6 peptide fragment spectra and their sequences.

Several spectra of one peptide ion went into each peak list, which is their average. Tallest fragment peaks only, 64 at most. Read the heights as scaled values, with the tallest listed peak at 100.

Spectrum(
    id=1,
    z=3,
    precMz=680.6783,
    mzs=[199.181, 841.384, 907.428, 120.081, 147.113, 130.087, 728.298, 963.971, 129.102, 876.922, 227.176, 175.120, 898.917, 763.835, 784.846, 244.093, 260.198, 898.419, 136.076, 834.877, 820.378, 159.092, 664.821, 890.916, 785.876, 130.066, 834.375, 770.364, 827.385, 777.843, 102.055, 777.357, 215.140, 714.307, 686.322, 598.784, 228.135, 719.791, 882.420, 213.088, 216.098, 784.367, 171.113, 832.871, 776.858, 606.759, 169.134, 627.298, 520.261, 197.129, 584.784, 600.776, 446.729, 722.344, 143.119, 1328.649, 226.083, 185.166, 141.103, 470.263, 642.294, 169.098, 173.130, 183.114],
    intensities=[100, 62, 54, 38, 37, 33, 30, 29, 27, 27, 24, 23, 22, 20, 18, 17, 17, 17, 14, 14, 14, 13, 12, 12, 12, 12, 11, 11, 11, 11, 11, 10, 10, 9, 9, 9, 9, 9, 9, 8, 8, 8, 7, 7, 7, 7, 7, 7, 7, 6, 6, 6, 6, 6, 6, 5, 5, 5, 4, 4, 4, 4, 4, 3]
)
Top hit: IINELEGIFEGAGWNVIK with a potassium ion in place of a proton (+37.956 Da); the site is not settled
Confidence in the match: 90%
From protein: Pyruvate dehydrogenase E1 component (aceE, P0AFG8)
Matched peaks: Imm-E 102.055, Imm-F 120.081, y1-18 129.102, y1-17 130.087, int(GI-28) 143.119, y1 147.113, Imm-W 159.092, int(GI) 171.113, a2 199.181, int(NE-28) 216.098, int(NE-18) 226.083, b2 227.176, int(IN) 228.135, int(NE) 244.093, y2 260.198, b4 470.263, y12^2+ 664.821, y16-18^2+ 898.419, y16-17^2+ 898.917, y16^2+ 907.428, y17^2+ 963.971, y12 1328.649

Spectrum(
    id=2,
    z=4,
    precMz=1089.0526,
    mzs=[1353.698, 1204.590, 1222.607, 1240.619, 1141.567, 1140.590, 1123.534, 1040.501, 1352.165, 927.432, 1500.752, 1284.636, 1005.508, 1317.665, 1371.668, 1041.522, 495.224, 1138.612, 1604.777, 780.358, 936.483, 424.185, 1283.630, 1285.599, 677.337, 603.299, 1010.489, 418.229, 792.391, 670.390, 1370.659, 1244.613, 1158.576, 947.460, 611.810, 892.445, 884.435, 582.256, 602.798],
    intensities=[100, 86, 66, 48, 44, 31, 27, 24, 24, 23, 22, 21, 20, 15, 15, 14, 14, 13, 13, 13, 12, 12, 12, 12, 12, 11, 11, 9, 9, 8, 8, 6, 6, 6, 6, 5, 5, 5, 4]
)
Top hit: IDDAEVHFLTVIPSLPYYASLGLAYSAELPAM(+15.99)DDLKAEAK
Confidence in the match: 90%
Theoretical neutral mass: 4352.1814 Da
From protein: Universal stress protein F (uspF, P37903)
Matched peaks: y4 418.229, int(PYY) 424.185, int(PYYA) 495.224, int(PYYAS) 582.256, y11^2+ 602.798, b11-18^2+ 611.810, b12^2+ 677.337, b7 780.358, y16^2+ 884.435, b8 927.432, b9 1040.501, b10-18 1123.534, y22^2+ 1140.590, b10 1141.567, y11 1204.590, b11-18 1222.607, b11 1240.619, b24-18^2+ 1284.636, y12 1317.665, y25^2+ 1352.165, b12 1353.698, y28^2+ 1500.752, y15 1604.777

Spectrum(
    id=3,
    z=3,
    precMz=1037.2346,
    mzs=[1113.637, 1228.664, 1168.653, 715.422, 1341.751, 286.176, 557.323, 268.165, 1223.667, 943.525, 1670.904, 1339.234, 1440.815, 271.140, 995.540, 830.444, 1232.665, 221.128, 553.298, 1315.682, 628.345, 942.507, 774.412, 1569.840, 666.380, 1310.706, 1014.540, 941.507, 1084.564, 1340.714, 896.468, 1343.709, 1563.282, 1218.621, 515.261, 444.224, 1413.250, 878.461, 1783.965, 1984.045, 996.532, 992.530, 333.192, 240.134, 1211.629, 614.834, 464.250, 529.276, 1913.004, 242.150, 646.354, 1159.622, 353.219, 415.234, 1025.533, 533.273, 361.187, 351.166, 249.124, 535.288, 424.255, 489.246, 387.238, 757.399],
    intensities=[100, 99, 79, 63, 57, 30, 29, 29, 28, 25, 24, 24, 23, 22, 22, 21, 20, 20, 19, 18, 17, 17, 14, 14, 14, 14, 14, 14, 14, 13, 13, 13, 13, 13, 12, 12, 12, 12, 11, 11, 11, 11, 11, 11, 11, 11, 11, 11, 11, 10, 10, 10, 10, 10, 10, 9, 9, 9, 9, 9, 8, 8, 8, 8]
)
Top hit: IATFGGVQPAALAELTEVLN(+0.98)GLLDGQNLKR
Confidence in the match: 99%
Theoretical neutral mass: 3108.6819 Da
From protein: Flagellar motor switch protein FliG (fliG, P0ABZ1)
Matched peaks: int(TF-28) 221.128, int(PAA) 240.134, int(TF) 249.124, b3-18 268.165, b3 286.176, int(PAAL) 353.219, int(FGGV) 361.187, b4-18 415.234, int(PAALA) 424.255, b6-18 529.276, int(PAALAE) 553.298, y10^2+ 557.323, y11^2+ 614.834, b7-18 628.345, b7 646.354, y6 715.422, b8-17 757.399, b8 774.412, y7 830.444, b10 942.507, y8 943.525, y18^2+ 992.530, b11-18 995.540, b11-17 996.532, y10 1113.637, y22-18^2+ 1159.622, y22^2+ 1168.653, y11-17 1211.629, y23-18^2+ 1223.667, y11 1228.664, y23^2+ 1232.665, y25^2+ 1310.706, y26^2+ 1339.234, y12 1341.751, y13 1440.815, y14 1569.840, y15 1670.904, y16 1783.965, y17 1913.004, y18 1984.045

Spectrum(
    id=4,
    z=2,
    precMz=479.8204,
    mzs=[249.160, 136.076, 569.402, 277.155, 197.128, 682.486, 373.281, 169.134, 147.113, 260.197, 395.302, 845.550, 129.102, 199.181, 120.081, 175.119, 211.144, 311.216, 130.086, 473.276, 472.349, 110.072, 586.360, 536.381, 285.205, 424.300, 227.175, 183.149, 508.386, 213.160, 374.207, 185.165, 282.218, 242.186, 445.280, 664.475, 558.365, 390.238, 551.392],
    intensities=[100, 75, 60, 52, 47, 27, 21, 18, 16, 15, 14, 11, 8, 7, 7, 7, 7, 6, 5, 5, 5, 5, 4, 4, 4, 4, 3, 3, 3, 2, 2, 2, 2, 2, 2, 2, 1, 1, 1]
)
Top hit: IYIPVLIK
Confidence in the match: 99%
Theoretical neutral mass: 957.6263 Da
From protein: Tryptophanase (tnaA, P0A853)
Matched peaks: y1-18 129.102, y1-17 130.086, Imm-Y 136.076, y1 147.113, int(PV-28) 169.134, int(IP-28) 183.149, int(VL-28) 185.165, int(PV) 197.128, int(LI-28) 199.181, int(IP) 211.144, int(VL) 213.160, int(LI) 227.175, y2-18 242.186, a2 249.160, y2 260.197, b2 277.155, y5^2+ 285.205, y3 373.281, int(YIP) 374.207, b3 390.238, y4 472.349, int(YIPV) 473.276, a5 558.365, y5 569.402, b5 586.360, y6 682.486, y7 845.550

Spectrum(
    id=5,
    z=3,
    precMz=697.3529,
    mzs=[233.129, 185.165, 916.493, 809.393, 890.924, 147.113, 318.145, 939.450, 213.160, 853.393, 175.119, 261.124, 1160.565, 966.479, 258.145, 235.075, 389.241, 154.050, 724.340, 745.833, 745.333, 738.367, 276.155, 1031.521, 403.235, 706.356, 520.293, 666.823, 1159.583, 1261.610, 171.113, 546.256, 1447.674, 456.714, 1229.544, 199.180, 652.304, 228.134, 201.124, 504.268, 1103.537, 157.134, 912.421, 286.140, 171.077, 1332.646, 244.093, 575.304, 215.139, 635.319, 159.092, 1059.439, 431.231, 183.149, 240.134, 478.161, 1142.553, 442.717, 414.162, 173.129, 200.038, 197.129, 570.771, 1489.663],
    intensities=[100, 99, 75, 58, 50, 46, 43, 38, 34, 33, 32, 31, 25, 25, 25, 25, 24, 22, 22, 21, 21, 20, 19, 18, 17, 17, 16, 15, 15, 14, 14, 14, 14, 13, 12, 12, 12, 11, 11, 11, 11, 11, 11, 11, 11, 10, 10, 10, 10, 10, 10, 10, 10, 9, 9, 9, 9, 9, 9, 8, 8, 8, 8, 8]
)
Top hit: IVPYGIDATGHIDYADLEK
Confidence in the match: 99%
Theoretical neutral mass: 2089.0368 Da
From protein: Serine hydroxymethyltransferase (glyA, P0A825)
Matched peaks: y1 147.113, int(GI) 171.113, a2 185.165, int(VP) 197.129, b2 213.160, int(PY-28) 233.129, y2-18 258.145, int(PY) 261.124, y2 276.155, int(GID) 286.140, int(PYG) 318.145, y3 389.241, int(PYGI) 431.231, y4 504.268, int(PYGID) 546.256, y5 575.304, y12^2+ 666.823, y13^2+ 724.340, y6 738.367, y15^2+ 809.393, y7 853.393, y16^2+ 890.924, y17^2+ 939.450, y8 966.479, y9 1103.537, y10-18 1142.553, y10 1160.565, y11 1261.610, y12 1332.646, y13 1447.674

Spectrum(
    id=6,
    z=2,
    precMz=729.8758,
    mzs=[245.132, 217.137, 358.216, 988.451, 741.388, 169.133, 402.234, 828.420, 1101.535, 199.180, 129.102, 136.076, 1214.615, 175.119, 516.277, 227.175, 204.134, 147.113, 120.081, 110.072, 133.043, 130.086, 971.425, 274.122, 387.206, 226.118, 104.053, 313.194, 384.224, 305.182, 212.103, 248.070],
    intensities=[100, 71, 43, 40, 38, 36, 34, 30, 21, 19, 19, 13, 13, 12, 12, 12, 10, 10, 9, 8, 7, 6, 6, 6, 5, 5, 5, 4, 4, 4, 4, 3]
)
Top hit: IMLLC(+57.02)SPQNPTGK
Confidence in the match: 99%
Theoretical neutral mass: 1457.7371 Da
From protein: Protein MalY (malY, P23256)
Matched peaks: Imm-M 104.053, y1-18 129.102, y1-17 130.086, Imm-C(cam) 133.043, y1 147.113, int(LL-28) 199.180, y2 204.134, int(NP) 212.103, a2 217.137, int(PQ) 226.118, int(LL) 227.175, b2 245.132, int(C(+57.02)S) 248.070, int(LC(+57.02)) 274.122, y3 305.182, b3 358.216, y4-18 384.224, int(LLC(+57.02)) 387.206, y4 402.234, y5 516.277, y7 741.388, y8 828.420, y9-17 971.425, y9 988.451, y10 1101.535, y11 1214.615

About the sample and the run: The sample under study is from Escherichia coli. MS/MS fragmentation: HCD.